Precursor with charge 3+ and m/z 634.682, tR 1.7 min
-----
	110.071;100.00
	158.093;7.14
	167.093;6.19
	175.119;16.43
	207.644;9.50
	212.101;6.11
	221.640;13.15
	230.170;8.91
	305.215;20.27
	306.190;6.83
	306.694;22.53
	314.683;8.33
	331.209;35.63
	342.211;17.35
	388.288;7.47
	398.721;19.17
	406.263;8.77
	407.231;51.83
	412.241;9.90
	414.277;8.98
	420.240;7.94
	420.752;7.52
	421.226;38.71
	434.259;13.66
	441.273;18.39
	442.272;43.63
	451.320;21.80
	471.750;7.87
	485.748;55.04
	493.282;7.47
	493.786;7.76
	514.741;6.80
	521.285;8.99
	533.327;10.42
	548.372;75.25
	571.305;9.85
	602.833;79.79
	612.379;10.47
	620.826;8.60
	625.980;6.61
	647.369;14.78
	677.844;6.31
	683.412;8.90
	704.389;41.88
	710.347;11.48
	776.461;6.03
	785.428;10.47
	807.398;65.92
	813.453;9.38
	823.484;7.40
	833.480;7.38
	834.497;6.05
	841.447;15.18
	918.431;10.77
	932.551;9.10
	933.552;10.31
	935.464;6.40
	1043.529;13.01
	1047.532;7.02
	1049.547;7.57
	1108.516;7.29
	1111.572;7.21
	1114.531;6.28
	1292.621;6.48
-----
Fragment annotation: 451.320 = y1+ +K[+304.2071] | 548.372 = y2+ +P | 776.461 = y4+ +NN | 833.480 = y5+ +G | 932.551 = y6+ +V | 434.259 = b1+ +[+304.2071]-E | 533.327 = b2+ +V | 647.369 = b3+ +N | 704.389 = b4+ +G | 841.447 = b5+ +H | 421.226 = b5++ | 485.748 = b6++ +E | 620.826 = b9++ +VGN | 677.844 = b10++ +N | 406.263 = a1+ | 813.453 = a5+ | 110.071 = imm(H) | 305.215 = whole tag | 933.552 = y6+ isotope
Sequences that fit: {"[+304.2071]-EVNGHEVGNNPK[+304.2071]": "almost certain"}
Calculated monoisotopic mass: 1901.0252 Da | Share of listed intensity explained: 42% | Cleavages seen: 11 of 11 | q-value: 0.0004 | Source protein: Protein PALS2 (PALS2, Q9NZW5) | Location: 177-188 | Organism: Homo sapiens | Precursor neutral mass: 1901.024 Da | Residues the ladder does not order: none

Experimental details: Derived from Homo sapiens. Conditions of this sample: run type: fraction series; material: spinal cord tissue; extract: high-pH reversed-phase peptide fraction; fraction: 60. Protease used: trypsin. Run on Orbitrap Astral, fragmented with HCD.